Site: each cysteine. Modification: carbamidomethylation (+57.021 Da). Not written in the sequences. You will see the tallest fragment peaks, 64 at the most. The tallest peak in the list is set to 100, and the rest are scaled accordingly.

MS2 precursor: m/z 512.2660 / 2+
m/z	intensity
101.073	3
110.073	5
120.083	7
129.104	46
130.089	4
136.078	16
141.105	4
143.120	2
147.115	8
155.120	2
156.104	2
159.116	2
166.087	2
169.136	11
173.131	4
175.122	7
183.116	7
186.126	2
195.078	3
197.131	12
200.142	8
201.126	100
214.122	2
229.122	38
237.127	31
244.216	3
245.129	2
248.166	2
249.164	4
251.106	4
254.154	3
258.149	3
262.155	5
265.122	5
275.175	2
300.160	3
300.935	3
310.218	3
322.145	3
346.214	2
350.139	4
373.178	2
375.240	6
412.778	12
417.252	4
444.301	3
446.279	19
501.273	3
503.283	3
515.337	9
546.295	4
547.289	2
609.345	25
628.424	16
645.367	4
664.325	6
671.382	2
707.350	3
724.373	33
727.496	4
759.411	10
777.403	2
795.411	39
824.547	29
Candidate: TYNVEAAQK (90%)
Molecular formula: C44H70N12O16; Calculated monoisotopic mass: 1022.5033 Da; Matched intensity: 23%; Cleavages seen: 7 of 8; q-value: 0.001; Precursor neutral mass: 1022.517 Da; Termini: one end was not made by the enzyme; Stretches of unproven order: T1-Y2
Fragment annotation: {"imm(Q)": 101.073, "y1-H2O": 129.104, "y1-NH3": 130.089, "imm(Y)": 136.078, "y1": 147.115, "a2": 237.127, "y2-NH3": 258.149, "b2": 265.122, "y2": 275.175, "y3": 346.214, "y4": 417.252, "y5": 546.295, "y6": 645.367, "y7": 759.411}

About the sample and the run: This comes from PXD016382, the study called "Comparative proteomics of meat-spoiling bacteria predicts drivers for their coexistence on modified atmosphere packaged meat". Experimental condition: material: bacterial cells; medium: meat simulation medium; time: exponential growth phase. Digestion was done with trypsin. Run on Q Exactive HF-X, fragmented with HCD.